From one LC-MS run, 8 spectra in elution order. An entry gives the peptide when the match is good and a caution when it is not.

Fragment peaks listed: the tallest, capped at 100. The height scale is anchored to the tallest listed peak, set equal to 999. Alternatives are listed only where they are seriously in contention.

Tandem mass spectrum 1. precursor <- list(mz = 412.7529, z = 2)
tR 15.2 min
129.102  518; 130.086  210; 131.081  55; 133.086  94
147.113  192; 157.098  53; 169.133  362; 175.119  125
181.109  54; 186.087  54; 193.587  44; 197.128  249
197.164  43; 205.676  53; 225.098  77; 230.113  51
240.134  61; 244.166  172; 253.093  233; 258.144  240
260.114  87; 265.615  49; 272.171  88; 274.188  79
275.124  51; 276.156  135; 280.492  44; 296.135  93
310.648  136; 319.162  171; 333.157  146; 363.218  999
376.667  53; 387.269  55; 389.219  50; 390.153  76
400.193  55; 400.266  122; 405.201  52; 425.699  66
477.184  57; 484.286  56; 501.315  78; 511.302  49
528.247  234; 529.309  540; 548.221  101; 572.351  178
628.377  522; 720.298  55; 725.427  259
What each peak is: 175.12 (y1 +R), 272.17 (y2 +P), 400.27 (y3 +K), 529.31 (y4 +E), 628.38 (y5 +V), 725.43 (y6 +P), 363.22 (y6++), 197.13 (b2 +VP), 511.30 (y4-H2O), 169.13 (a2), 240.13 (int. EK-H2O), 258.14 (int. EK)
Ranked matches:
- VPVEKPR (98%)
Probable second peptide in the scan: NREQHANLVR [z=3] - 274.19 (y2), 387.27 (y3), 400.19 (b3), 501.32 (y4), 572.35 (y5)

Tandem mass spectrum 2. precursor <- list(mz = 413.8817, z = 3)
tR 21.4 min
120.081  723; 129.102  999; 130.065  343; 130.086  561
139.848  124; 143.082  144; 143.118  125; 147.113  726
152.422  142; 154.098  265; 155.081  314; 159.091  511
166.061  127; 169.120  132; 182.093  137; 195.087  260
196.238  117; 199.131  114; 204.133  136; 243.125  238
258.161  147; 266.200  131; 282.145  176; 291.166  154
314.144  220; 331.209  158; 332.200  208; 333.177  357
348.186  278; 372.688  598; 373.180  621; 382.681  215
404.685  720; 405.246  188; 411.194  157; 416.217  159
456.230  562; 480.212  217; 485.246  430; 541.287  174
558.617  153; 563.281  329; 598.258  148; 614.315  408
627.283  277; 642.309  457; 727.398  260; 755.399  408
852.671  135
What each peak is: 147.11 (y1 +K), 204.13 (y2 +G), 291.17 (y3 +S), 348.19 (y4 +G), 485.25 (y5 +H), 243.13 (y5++), 456.23 (b4), 642.31 (b5 +W), 755.40 (b6 +L), 129.10 (y1-H2O), 130.09 (y1-NH3), 614.32 (a5), 727.40 (a6), 159.09 (imm(W))
Ranked matches:
- RQGNWLHGSGK (99%)

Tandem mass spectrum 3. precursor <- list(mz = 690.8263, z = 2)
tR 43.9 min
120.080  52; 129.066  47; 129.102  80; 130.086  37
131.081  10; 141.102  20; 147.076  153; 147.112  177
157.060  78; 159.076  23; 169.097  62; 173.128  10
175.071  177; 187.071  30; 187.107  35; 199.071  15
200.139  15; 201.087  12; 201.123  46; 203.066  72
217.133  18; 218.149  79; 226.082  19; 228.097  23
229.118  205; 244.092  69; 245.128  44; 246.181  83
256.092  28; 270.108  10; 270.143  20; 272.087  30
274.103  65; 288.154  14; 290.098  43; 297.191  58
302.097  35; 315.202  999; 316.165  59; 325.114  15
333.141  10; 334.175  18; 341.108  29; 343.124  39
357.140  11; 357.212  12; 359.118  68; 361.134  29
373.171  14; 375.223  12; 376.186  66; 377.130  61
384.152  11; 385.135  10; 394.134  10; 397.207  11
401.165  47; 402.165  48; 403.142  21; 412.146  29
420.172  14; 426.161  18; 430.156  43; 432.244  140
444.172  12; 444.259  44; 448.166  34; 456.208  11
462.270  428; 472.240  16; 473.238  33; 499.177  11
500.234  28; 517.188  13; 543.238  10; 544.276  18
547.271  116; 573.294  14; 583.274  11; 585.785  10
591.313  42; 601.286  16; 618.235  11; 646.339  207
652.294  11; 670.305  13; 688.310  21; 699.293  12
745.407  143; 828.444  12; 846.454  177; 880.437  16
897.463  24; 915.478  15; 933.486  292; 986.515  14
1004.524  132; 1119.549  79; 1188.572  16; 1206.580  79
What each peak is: -
Ranked matches: unassigned

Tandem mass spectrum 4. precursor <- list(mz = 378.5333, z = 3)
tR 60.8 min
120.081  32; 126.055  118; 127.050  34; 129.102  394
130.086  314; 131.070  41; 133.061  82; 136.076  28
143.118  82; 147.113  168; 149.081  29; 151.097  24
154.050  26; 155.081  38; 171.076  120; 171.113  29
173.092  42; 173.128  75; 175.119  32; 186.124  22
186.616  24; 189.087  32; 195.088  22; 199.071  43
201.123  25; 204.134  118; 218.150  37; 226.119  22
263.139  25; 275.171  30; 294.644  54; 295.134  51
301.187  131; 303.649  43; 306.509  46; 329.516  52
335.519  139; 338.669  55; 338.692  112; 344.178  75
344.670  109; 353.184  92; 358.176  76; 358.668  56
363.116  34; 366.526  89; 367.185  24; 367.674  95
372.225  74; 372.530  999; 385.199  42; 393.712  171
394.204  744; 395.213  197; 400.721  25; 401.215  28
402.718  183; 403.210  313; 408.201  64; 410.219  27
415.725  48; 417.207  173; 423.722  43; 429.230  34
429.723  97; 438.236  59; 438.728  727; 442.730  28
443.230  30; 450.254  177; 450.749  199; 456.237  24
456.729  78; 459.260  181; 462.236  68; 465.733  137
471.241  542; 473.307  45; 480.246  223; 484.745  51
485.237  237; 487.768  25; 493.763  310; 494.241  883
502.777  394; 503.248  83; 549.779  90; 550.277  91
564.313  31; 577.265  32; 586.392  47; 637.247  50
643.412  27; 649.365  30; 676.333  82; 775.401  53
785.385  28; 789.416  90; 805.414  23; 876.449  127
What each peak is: -
Ranked matches: unknown

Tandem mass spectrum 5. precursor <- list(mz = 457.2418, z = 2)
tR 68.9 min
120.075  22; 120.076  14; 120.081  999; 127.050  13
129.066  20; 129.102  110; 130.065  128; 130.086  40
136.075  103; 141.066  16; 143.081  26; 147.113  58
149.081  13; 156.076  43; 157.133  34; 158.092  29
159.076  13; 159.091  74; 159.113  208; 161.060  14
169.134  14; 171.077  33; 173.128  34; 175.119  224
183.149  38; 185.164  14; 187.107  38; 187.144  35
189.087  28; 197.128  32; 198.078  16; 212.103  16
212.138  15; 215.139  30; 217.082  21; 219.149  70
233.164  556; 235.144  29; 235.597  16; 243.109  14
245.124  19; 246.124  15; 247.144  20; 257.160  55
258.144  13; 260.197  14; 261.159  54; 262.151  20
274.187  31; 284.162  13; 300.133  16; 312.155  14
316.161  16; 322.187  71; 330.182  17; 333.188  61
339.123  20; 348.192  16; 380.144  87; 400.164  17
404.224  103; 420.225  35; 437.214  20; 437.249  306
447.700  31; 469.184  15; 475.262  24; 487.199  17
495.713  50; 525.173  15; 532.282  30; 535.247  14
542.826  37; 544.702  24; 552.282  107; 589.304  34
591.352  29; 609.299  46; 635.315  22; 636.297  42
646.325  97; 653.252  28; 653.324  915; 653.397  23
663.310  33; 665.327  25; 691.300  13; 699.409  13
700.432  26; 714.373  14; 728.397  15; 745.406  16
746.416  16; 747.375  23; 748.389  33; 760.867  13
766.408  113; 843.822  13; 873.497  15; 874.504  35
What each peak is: 175.12 (y1 +R), 437.25 (y3 +VY), 552.28 (y4 +D), 653.32 (y5 +T), 766.41 (y6 +L), 261.16 (b2 +FL), 158.09 (y1-NH3), 420.23 (y3-NH3), 535.25 (y4-NH3), 635.32 (y5-H2O), 636.30 (y5-NH3), 233.16 (a2), 187.14 (int. LT-CO), 189.09 (int. TD-CO), 197.13 (int. LT-H2O), 215.14 (int. LT), 217.08 (int. TD), 120.08 (imm(F)), 136.08 (imm(Y))
Ranked matches:
- FLTDVYR (80%)
Probable second peptide in the scan: VFTSWTGGGAAASR [z=3] - 247.14 (b2), 262.15 (y2), 333.19 (y3), 348.19 (b3), 404.22 (y4), 475.26 (y5), 532.28 (y6), 589.30 (y7), 646.33 (y8), 747.38 (y9)

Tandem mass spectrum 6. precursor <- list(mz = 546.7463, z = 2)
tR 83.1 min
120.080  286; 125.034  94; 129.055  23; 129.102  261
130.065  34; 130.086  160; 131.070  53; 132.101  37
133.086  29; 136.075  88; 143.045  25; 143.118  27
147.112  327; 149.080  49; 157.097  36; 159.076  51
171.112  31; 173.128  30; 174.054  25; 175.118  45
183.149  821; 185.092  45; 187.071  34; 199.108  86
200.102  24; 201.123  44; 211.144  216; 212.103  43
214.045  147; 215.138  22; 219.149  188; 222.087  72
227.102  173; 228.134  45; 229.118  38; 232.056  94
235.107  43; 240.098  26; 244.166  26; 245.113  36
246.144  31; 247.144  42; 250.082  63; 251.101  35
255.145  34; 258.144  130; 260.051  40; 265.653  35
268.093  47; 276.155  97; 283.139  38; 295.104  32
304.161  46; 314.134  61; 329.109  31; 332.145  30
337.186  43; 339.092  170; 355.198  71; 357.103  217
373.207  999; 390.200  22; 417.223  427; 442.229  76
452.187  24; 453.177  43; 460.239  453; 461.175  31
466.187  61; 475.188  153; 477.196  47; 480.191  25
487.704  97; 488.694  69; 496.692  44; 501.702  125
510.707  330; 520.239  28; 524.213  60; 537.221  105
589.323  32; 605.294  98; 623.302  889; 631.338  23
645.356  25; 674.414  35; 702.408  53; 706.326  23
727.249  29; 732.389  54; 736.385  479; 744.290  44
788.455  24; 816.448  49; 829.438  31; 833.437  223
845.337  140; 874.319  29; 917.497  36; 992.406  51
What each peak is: -
Ranked matches: no peptide assigned

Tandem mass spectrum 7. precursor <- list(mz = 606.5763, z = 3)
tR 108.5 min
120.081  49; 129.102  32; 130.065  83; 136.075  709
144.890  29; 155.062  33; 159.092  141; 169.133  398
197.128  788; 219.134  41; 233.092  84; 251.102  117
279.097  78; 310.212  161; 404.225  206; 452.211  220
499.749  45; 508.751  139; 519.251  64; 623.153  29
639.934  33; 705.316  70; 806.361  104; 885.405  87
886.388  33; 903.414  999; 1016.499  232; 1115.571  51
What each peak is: -
Ranked matches: unidentified

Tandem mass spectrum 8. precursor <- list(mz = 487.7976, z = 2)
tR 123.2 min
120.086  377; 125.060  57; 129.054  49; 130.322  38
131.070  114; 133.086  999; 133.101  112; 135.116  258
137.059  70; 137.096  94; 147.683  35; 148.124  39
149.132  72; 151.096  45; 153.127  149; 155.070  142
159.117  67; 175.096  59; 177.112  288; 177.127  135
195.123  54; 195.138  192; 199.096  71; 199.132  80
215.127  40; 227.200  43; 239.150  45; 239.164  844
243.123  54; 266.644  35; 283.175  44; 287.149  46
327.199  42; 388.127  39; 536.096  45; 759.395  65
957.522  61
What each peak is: -
Ranked matches: not identified

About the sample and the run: Taxonomy: Marchantia polymorpha. Enzyme: trypsin. Spectra were recorded on Orbitrap Exploris 480 using HCD fragmentation.